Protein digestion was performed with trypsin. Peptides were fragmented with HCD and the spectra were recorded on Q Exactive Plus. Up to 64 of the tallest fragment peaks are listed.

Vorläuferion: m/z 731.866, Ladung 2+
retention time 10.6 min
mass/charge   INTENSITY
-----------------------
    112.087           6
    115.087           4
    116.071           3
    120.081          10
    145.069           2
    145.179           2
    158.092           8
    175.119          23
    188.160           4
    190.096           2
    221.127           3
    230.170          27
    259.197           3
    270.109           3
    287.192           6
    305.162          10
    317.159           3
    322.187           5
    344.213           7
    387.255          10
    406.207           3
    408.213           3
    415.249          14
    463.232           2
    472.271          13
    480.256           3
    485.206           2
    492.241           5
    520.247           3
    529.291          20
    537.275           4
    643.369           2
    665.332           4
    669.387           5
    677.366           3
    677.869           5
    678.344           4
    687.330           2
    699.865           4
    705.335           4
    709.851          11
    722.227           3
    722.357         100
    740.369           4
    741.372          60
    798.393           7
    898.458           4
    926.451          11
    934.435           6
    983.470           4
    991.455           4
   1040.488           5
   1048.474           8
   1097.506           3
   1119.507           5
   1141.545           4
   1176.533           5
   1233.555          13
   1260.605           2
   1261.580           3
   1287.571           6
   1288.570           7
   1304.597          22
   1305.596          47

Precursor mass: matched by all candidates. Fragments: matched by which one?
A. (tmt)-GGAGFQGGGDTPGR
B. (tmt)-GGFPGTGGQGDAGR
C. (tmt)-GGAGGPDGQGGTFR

C fits best. Match counts for b and y ions: 9 for A, 5 for B and 22 for C.

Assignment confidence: confident
Matched peaks: 722.357 y7 | 741.372 b7 | 230.170 tag ion | 175.119 y1 | 529.291 b5 | 415.249 b3 | 472.271 b4 | 926.451 b9 | 120.081 immonium F | 305.162 y2-NH3 | 387.255 a3 | 1048.474 y11 | 158.092 y1-NH3 | 344.213 b2 | 798.393 b8 | 287.192 b1 | 934.435 y9 | 112.087 immonium R-NH3 | 1040.488 b11 | 1176.533 y13 | 322.187 y2 | 1119.507 y12 | 705.335 y7-NH3 | 983.470 b10 | 1141.545 b12 | 537.275 y5 | 991.455 y10 | 898.458 a9 | 665.332 y6 | 406.207 y3-NH3 | 270.109 internal-GPD | 259.197 a1 | 480.256 y4 | 520.247 y5-NH3 | 463.232 y4-NH3